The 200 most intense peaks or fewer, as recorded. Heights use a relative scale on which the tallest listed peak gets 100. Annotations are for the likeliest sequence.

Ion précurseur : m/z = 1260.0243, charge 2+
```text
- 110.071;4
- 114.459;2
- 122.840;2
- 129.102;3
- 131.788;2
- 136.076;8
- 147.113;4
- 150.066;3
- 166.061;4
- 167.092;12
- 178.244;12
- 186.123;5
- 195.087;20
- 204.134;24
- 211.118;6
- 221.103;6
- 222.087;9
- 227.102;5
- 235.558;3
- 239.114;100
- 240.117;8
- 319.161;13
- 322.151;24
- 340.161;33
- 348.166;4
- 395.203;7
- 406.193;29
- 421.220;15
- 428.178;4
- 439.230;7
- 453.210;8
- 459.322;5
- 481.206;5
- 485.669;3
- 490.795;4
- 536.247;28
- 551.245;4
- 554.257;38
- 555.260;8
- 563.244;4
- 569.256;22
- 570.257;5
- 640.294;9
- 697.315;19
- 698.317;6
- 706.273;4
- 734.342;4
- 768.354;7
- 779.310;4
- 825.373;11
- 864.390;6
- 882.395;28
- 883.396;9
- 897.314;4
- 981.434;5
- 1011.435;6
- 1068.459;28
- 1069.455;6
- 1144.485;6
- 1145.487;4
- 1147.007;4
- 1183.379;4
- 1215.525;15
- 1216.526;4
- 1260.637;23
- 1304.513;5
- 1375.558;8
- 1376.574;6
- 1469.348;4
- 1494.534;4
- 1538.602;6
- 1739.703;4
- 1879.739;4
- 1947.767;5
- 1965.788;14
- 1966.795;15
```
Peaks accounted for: b2 239.11, b5 554.26, b3 340.16, y4 406.19, b5-H2O 536.25, y10 882.40, y12 1068.46, b3-H2O 322.15, y2 204.13, y5 569.26, y7 697.32, y13 1215.53, b4-H2O 421.22, y19 iso1 1966.80, y19 1965.79, y3 319.16, y9 825.37, y10 iso1 883.40, y6 640.29, y14 1375.56, b2 iso1 240.12, internal HTVD 453.21, b5 iso1 555.26, immonium Y 136.08, y8 768.35, b4 439.23, b10 1144.49, y7 iso1 698.32, a2 211.12, y12 iso1 1069.46, y11 1011.44, y10-H2O 864.39, b2-H2O 221.10, internal PE 227.10, y2-H2O 186.12, b11 1304.51, y19-H2O 1947.77, b9 981.43, y5 iso1 570.26, b10 iso1 1145.49, y13 iso1 1216.53, y5-H2O 551.25, b18 1879.74, y1 147.11, y17 1739.70, immonium H 110.07, internal PESN 428.18, y1-H2O 129.10
Suggested sequence: THTVDPESNYC(+57.02)FGEGGAGAYSDGK [99%]
Mods: carbamidomethylation on C11
Elemental formula: C106H151N29O41S
Intensity explained: 79%
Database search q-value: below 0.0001
Measured neutral mass: 2518.034 Da
Residues the ladder does not order: T1-H2, P6-E7, S8-N9

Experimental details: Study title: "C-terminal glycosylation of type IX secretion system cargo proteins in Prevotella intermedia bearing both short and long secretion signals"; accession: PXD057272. Organism: Prevotella intermedia ATCC 25611 = DSM 20706. Recorded for this sample: strain: ATCC 25611; medium: brain-heart infusion and tryptic soy broth with hemin, vitamin K and cysteine; time: 24 h growth. Cleavage enzyme: trypsin. Instrument for these spectra: Orbitrap Fusion Lumos.